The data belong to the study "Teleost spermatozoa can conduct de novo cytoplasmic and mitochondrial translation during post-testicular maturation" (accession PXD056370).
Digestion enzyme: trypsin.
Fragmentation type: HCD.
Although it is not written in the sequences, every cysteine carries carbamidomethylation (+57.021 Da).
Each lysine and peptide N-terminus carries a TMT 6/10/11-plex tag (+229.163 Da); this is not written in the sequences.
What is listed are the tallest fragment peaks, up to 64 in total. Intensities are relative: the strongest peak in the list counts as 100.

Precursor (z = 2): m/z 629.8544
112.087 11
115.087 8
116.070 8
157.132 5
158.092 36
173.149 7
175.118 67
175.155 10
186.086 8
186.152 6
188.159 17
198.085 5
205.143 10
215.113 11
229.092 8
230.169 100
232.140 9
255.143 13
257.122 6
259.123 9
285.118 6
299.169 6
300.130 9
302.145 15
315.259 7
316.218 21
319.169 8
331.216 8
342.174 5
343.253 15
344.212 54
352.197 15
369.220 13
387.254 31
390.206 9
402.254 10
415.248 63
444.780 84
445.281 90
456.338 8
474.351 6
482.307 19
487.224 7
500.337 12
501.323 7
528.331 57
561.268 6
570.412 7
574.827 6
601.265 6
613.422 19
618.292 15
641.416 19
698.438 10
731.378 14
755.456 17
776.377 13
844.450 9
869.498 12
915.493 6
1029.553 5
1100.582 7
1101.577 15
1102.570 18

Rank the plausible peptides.
1) NALLGGNASGR: confident, 99%

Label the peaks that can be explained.
175.118,y1+
232.140,y2+
319.169,y3+
390.206,y4+
561.268,y6+
618.292,y7+
731.378,y8+
844.450,y9+
915.493,y10+
344.212,b1+
415.248,b2+
528.331,b3+
641.416,b4+
698.438,b5+
755.456,b6+
869.498,b7+
158.092,y1-NH3+
215.113,y2-NH3+
302.145,y3-NH3+
487.224,y5-NH3+
601.265,y7-NH3+
316.218,a1+
387.254,a2+
500.337,a3+
613.422,a4+
186.086,int(NA)
229.092,int(GGN)
300.130,int(GGNA)
342.174,int(LGGN)
112.087,imm. R-NH3
230.169,whole tag